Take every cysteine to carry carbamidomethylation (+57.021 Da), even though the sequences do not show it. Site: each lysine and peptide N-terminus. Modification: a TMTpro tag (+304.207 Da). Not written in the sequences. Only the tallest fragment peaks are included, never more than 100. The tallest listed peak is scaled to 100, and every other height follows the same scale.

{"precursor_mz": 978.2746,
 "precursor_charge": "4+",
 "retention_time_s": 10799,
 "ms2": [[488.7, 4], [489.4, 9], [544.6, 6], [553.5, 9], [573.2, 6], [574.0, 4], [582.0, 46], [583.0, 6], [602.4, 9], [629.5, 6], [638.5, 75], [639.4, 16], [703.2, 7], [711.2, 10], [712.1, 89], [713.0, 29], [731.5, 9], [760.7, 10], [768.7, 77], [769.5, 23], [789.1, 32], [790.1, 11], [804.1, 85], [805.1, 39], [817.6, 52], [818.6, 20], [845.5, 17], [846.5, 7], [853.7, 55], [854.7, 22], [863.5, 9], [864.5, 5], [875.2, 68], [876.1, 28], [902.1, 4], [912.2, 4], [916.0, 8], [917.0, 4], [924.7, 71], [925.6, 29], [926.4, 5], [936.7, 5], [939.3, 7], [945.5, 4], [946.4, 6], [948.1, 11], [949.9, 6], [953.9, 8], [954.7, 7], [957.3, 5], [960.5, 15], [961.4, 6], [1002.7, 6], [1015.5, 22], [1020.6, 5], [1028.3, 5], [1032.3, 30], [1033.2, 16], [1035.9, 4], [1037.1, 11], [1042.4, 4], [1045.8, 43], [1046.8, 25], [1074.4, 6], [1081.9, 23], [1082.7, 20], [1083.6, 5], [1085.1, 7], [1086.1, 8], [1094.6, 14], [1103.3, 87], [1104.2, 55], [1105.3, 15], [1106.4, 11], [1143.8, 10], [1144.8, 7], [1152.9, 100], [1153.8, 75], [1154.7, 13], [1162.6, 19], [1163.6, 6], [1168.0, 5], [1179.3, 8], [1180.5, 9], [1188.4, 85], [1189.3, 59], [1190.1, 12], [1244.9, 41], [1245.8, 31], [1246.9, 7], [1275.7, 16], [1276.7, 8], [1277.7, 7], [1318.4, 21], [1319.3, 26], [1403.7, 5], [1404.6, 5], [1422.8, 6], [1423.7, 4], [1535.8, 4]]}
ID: ALLENMEGLFLAVDEIVDGGVILESDPQQVVHR
Confidence in the match: secure, 99%
Molecular formula: C167[13C]7H282N42[15N]2O55S; Calculated monoisotopic mass: 3909.0518 Da; Precursor error: +4.5 ppm; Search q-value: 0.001; Protein match: Coatomer subunit zeta-1 (COPZ1, P61923); Observed mass: 3909.069 Da; Stretches of unproven order: A1-L2, M6-E7, E15-I16, V21-D26, P27-Q28, Q29-R33
Assigned peaks:
489.4	b2
553.5	b7++
602.4	b3
638.5	y5
639.4	y5 isotope
731.5	b4
760.7	y13++
789.1	y14++
817.6	y15++
845.5	b5
863.5	y7
864.5	y7 isotope
875.2	y16++
924.7	y17++
960.5	y8-H2O
961.4	y8-H2O isotope
1032.3	b16++
1045.8	y19++
1081.9	b17++
1103.3	y20++
1143.8	y21-H2O++
1152.9	y21++
1162.6	b8
1163.6	b8 isotope
1179.3	y32+++ or y22-H2O++
1188.4	y22++
1244.9	y23++
1275.7	b9
1276.7	b9 isotope
1318.4	y24++
1422.8	b10
1423.7	b10 isotope
1535.8	b11

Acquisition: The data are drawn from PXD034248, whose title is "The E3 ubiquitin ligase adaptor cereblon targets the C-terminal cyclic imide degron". The sample analysed here came from Homo sapiens. Peptides were produced with trypsin as the protease. Fragmentation method: CID. The fragment scans are low resolution (about ±0.5 m/z).